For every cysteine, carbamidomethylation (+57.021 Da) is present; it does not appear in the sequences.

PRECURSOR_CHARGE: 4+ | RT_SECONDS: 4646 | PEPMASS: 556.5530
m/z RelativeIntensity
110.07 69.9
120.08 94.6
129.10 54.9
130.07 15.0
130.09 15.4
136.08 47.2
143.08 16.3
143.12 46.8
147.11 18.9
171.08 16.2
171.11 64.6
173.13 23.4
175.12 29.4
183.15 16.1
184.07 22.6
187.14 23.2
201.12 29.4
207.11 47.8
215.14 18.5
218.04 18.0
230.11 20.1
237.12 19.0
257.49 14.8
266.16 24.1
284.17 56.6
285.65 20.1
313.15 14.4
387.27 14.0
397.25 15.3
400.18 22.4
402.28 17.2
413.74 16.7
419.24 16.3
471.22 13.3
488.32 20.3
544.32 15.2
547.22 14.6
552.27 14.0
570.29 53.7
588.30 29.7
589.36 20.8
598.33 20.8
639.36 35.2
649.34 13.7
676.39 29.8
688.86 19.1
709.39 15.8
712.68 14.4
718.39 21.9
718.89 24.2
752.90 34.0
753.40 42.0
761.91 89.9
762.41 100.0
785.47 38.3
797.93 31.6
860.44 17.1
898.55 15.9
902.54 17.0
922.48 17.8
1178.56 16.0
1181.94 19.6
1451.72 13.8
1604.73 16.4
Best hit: VASTQTISGTGANHLGALFLHK
Estimated probability: 0.99
Calculated monoisotopic mass: 2222.1808 Da | Intensity explained: 60% | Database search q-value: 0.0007 | Source protein: Aspartate aminotransferase (A0A0F7SKG2) | Species: Phaffia rhodozyma | Neutral mass: 2222.183 Da | Residues the ladder does not order: V1-A2, S3-T6, G9-T10, G11-H14, G16-L18
Fragment matches: [(110.07, "immonium H"), (120.08, "immonium F"), (129.10, "y1-18"), (130.09, "y1-17"), (143.12, "a2"), (147.11, "y1"), (171.11, "b2"), (173.13, "internal IS-28"), (187.14, "internal TI-28"), (201.12, "internal IS"), (215.14, "internal TI"), (230.11, "internal TQ"), (266.16, "y2-18"), (284.17, "y2"), (397.25, "y3"), (544.32, "y4"), (570.29, "b6-18"), (588.30, "b6"), (639.36, "y12(2+)"), (709.39, "y14-18(2+)"), (718.39, "y14(2+)"), (718.89, "y14(2+)+i"), (752.90, "y15-18(2+)"), (753.40, "y15-18(2+)+i"), (761.91, "y15(2+)"), (762.41, "y15(2+)+i"), (785.47, "y7"), (898.55, "y8")]

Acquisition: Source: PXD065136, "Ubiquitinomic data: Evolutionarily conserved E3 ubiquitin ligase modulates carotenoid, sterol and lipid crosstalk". The sample is from Phaffia rhodozyma. Experimental condition: strain: CBS 6938; genotype: wild type; material: cells; time: 12 h culture; extract: K-ε-GG ubiquitin remnant peptide enrichment. enzyme=trypsin. Recorded with HCD fragmentation (instrument: Q Exactive HF-X).